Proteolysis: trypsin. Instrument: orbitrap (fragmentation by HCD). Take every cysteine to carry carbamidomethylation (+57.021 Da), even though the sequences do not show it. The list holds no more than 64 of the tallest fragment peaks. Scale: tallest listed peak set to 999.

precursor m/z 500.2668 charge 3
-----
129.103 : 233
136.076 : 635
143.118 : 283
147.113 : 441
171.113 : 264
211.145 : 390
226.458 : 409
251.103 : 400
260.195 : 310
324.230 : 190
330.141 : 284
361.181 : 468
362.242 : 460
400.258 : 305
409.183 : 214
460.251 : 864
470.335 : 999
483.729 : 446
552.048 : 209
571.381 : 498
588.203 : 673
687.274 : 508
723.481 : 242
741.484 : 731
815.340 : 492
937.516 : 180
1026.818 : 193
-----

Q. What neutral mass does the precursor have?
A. A neutral mass of 1497.779 Da follows from (m/z − 1.00728) × 3.

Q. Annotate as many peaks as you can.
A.
m/z 147.11: y1+ +K
m/z 260.20: y2+ +L
m/z 470.34: y4+ +PL
m/z 571.38: y5+ +T
m/z 741.48: y7+ +GL
m/z 588.20: b5+
m/z 687.27: b6+ +V
m/z 815.34: b8+ +AG
m/z 129.10: y1-H2O+
m/z 723.48: y7-H2O+
m/z 362.24: y7-H2O++
m/z 251.10: a2+
m/z 143.12: internal-VA-CO
m/z 171.11: internal-VA
m/z 211.15: internal-PL
m/z 324.23: internal-PLL
m/z 409.18: internal-HGDV
m/z 136.08: imm Y

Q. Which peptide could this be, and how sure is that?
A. YDHGDVAGLTPLLK
Confidence in the match: 99%